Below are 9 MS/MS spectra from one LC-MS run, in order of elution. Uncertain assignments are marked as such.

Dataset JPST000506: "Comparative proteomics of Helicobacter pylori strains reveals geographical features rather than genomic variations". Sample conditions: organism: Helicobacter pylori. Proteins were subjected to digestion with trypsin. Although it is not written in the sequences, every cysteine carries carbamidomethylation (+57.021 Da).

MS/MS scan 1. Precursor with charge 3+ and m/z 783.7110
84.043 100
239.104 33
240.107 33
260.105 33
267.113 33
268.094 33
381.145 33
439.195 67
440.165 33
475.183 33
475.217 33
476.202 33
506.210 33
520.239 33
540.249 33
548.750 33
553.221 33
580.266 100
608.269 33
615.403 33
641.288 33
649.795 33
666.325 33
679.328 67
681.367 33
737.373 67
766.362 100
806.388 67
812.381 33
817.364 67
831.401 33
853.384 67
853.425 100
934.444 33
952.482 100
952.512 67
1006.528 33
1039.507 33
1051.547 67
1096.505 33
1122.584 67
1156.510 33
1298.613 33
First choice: ATHENIASSQGMAVVSSVSSDGSK (probable)
Modified residues: none | Elemental formula: C94H157N29O39S | Bonds covered: 10 of 23 | From protein: Tol-Pal system protein TolB (tolB, O25751) | Protein positions: 220-243 | Organism: Helicobacter pylori | Observed mass: 2348.111 Da | Residues whose order the peaks leave open: A1-E4, N5-I6, A7-Q10, S19-K24
Explained peaks: 84.04 -> Imm-E-H2O, 580.27 -> y6, 766.36 -> y8, 439.20 -> b4, 679.33 -> y7, 806.39 -> b8-H2O, 853.38 -> y9, 1051.55 -> y11, 1122.58 -> y12, 260.11 -> int GMA, 475.22 -> y5-H2O, 476.20 -> y5-NH3, 520.24 -> b10²⁺, 540.25 -> b11-NH3²⁺, 548.75 -> b11²⁺, 641.29 -> b13-NH3²⁺, 649.80 -> b13²⁺, 666.33 -> b6, 934.44 -> y10-H2O, 1096.51 -> b11

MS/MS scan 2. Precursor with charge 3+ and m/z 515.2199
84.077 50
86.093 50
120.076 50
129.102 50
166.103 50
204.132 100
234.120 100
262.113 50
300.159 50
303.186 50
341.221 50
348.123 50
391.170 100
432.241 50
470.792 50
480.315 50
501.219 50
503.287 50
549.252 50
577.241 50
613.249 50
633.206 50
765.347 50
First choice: NFELDCDM(ox)AEVGK (probable)
Modified residues: oxidation on M8 | Elemental formula: C63H98N16O25S2 | Bonds covered: 4 of 12 | From protein: ATP synthase subunit alpha (atpA, P55987) | Protein positions: 19-31 | Organism: Helicobacter pylori | Observed mass: 1542.638 Da | Residues whose order the peaks leave open: N1-F2, L4-A9, E10-V11, G12-K13
Explained peaks: 204.13 -> y2, 234.12 -> a2, 86.09 -> Imm-L/I, 129.10 -> y1-H2O, 262.11 -> b2, 432.24 -> y4, 577.24 -> y10²⁺

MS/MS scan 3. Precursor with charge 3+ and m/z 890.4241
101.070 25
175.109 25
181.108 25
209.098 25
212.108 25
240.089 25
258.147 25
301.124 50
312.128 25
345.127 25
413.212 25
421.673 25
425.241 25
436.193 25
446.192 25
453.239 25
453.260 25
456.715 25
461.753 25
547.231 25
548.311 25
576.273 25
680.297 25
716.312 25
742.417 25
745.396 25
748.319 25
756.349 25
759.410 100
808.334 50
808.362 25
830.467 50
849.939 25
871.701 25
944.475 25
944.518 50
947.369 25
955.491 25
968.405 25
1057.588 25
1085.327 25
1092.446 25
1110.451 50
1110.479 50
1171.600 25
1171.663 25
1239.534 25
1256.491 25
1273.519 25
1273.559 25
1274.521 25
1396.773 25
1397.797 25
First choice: HYYTDQSSQYPQNLNAPNPLYR (probable)
Modified residues: none | Elemental formula: C119H169N33O38 | Bonds covered: 9 of 21 | Observed mass: 2668.250 Da | Residues whose order the peaks leave open: H1-Y2, Y3-Q6, S7-Q9, P11-Q12, L14-N15, P17-N18, P19-R22
Explained peaks: 759.41 -> y6, 301.12 -> b2, 808.33 -> b6, 830.47 -> y7, 1110.45 -> b9, 101.07 -> Imm-Q, 413.21 -> int NLNA, 436.19 -> a3, 547.23 -> b4-H2O, 548.31 -> y4, 1057.59 -> y9, 1092.45 -> b9-H2O, 1171.60 -> y10, 1239.53 -> b21-NH3²⁺, 1256.49 -> b10-NH3, 1273.52 -> b10, 1274.52 -> b10 M+1

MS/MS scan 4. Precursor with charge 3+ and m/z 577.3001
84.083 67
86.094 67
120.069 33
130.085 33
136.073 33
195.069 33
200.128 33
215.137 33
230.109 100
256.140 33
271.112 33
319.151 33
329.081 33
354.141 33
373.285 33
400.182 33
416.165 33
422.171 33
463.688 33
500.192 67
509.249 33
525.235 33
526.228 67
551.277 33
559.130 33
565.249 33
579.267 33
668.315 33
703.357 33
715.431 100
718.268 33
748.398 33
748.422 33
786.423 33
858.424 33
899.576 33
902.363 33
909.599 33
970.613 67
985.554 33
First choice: SM(ox)SSDHVAALNVELLK (probable)
Modified residues: oxidation on M2 | Elemental formula: C73H124N20O26S | Bonds covered: 6 of 15 | Observed mass: 1728.878 Da | Residues whose order the peaks leave open: S1-M2, S3-A8, V12-E13, L14-K16
Explained peaks: 715.43 -> y6, 86.09 -> Imm-L/I, 130.09 -> y1-NH3, 373.29 -> y3, 416.17 -> b8²⁺, 565.25 -> b11²⁺, 748.40 -> y14²⁺, 902.36 -> b9

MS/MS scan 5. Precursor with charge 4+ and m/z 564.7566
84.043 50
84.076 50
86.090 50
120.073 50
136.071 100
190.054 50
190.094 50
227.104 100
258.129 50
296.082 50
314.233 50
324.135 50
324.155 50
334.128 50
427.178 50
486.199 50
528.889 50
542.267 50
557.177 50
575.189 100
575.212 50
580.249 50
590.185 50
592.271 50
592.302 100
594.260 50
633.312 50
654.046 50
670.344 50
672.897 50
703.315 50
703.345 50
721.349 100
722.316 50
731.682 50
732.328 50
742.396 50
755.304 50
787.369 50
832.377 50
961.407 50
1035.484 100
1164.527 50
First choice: ENSEDIYAGIEWQEGSTEAK (probable)
Modified residues: none | Elemental formula: C96H142N24O39 | Bonds covered: 6 of 19 | Observed mass: 2254.997 Da | Residues whose order the peaks leave open: E1-D5, I6-Y7, A8-I10, W12-Q13, G15-K20
Explained peaks: 575.19 -> b5, 592.30 -> y6, 721.35 -> y7, 1035.48 -> y9, 557.18 -> b5-H2O, 703.32 -> y7-H2O, 703.35 -> y13²⁺, 832.38 -> y8-NH3, 961.41 -> b9-H2O, 1164.53 -> y10

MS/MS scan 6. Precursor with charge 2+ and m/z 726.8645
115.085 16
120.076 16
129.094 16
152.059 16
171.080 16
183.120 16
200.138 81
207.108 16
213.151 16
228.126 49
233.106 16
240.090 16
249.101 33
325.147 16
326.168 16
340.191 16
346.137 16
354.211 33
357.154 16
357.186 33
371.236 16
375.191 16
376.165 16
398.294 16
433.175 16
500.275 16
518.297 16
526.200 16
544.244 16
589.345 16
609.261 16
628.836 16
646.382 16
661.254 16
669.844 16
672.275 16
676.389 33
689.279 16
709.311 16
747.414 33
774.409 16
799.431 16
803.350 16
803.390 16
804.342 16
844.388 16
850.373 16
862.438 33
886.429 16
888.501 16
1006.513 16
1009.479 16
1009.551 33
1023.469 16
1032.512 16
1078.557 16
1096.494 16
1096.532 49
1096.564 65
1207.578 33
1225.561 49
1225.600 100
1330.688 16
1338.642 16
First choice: NIESFDASAFPVR (confident)
Modified residues: none | Elemental formula: C65H97N17O21 | Bonds covered: 8 of 12 | Observed mass: 1451.714 Da | Residues whose order the peaks leave open: S4-F5, A9-F10, P11-R13
Explained peaks: 1225.60 -> y11, 200.14 -> a2, 1096.53 -> y10, 354.21 -> y3-NH3, 676.39 -> y6, 747.41 -> y7, 862.44 -> y8, 1207.58 -> y11-H2O, 371.24 -> y3, 589.35 -> y5, 669.84 -> y12²⁺, 689.28 -> b6-NH3

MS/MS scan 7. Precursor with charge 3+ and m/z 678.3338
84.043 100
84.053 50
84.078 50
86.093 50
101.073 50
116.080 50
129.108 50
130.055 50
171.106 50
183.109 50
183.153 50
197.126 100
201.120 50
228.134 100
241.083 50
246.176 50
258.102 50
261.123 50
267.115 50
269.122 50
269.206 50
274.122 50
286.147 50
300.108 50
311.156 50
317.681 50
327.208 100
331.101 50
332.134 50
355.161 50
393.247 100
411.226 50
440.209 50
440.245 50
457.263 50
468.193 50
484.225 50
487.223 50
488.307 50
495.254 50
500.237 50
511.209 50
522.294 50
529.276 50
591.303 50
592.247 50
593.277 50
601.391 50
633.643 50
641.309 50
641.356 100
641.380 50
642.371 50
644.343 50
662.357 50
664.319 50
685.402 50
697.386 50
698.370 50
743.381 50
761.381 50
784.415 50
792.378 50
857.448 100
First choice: VQVMGIDAGGTM(ox)TDTFFVK (likely) / VQVM(ox)GIDAGGTMTDTFFVK (unlikely)
The site of the modification is ambiguous.
Observed mass: 2031.980 Da
Explained peaks (best match): 84.04 -> Imm-Q-NH3, 197.13 -> y3²⁺, 228.13 -> b2, 327.21 -> b3, 393.25 -> y3, 641.36 -> y5, 857.45 -> y7, 246.18 -> y2, 743.38 -> b7

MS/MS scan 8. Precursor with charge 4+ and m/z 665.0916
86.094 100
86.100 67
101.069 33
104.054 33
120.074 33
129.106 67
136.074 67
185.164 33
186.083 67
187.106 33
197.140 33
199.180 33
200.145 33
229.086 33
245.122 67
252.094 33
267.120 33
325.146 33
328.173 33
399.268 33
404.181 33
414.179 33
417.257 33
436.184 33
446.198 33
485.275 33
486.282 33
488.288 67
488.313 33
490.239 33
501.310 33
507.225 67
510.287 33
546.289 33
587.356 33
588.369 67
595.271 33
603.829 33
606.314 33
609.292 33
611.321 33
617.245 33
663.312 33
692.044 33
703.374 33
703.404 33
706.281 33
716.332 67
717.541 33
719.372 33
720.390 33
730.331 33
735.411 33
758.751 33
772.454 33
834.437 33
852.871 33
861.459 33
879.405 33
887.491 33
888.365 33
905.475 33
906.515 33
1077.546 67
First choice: RFLASQMQDALFESQSVIVACEK (probable)
Modified residues: only the fixed ones | Elemental formula: C115H185N31O37S2 | Bonds covered: 6 of 22 | From protein: DNA topoisomerase 1 (topA, A0ABD4B5B8) | Protein positions: 377-399 | Organism: Helicobacter pylori | Observed mass: 2656.337 Da | Residues whose order the peaks leave open: R1-L3, A4-M7, Q8-Q15, S16-V17, I18-V19, C21-K23
Explained peaks: 86.09 -> Imm-L/I, 507.23 -> y4, 101.07 -> Imm-Q, 104.05 -> Imm-M, 417.26 -> b3, 436.18 -> y3, 719.37 -> y6, 834.44 -> b7, 905.48 -> y8

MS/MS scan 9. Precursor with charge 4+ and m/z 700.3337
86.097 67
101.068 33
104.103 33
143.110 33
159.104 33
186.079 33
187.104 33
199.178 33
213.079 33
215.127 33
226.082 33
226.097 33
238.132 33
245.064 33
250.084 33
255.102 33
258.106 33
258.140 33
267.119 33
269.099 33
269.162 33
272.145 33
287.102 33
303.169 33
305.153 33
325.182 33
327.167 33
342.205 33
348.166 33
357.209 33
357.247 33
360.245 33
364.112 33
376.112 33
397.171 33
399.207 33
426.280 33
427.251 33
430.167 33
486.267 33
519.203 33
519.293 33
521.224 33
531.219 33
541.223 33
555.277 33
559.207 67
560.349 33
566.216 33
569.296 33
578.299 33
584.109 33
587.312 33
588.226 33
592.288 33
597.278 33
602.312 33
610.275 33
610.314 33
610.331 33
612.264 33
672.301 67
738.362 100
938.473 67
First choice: CGGHFIQMEDEISGISVSLGASMSGTK (possible)
Observed mass: 2797.306 Da
Explained peaks: 86.10 -> Imm-L/I, 559.21 -> b5, 672.30 -> b6, 938.47 -> y10, 588.23 -> b10²⁺, 610.28 -> y6, 610.31 -> y13-H2O²⁺